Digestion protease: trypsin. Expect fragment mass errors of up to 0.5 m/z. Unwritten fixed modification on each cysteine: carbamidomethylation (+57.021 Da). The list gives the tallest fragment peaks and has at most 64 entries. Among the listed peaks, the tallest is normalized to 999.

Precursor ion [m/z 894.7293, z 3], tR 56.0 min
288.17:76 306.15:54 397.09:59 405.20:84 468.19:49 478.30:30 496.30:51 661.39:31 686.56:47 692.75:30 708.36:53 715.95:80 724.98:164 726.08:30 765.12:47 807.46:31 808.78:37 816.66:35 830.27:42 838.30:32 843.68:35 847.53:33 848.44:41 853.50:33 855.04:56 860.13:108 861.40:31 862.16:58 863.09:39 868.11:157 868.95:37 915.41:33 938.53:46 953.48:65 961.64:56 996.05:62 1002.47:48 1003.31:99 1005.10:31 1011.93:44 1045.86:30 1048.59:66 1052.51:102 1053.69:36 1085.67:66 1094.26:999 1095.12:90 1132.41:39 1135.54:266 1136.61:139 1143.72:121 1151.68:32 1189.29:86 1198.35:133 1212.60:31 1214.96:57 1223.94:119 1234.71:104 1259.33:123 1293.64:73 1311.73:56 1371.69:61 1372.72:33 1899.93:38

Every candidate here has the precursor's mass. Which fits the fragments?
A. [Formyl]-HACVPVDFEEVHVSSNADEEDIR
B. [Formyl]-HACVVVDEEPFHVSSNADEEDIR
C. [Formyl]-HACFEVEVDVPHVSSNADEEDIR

[Formyl]-HACVPVDFEEVHVSSNADEEDIR, choice A. The counts of b and y ions that match are 27 for A, 24 for B and 21 for C.

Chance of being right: 0.85
Fragment ions: y2 = 288.17; y5 = 661.39; y7 = 847.53; y8 = 961.64; y9 = 1048.59; y10 = 1135.54; y11 = 1234.71; y12 = 1371.69; y12++ = 686.56; y16++ = 938.53; y17++ = 996.05; y18++ = 1045.86; y19++ = 1094.26; y20++ = 1143.72; y21++ = 1223.94; y22++ = 1259.33; b3 = 397.09; b4 = 496.30; b7 = 807.46; b10 = 1212.60; b11 = 1311.73; b12++ = 724.98; b15++ = 861.40; b21++ = 1198.35; b11-H2O = 1293.64; b12-H2O++ = 715.95; b18-H2O++ = 1002.47; b18-NH3++ = 1003.31; b21-H2O++ = 1189.29; y10 M+1 = 1136.61; y12 M+1 = 1372.72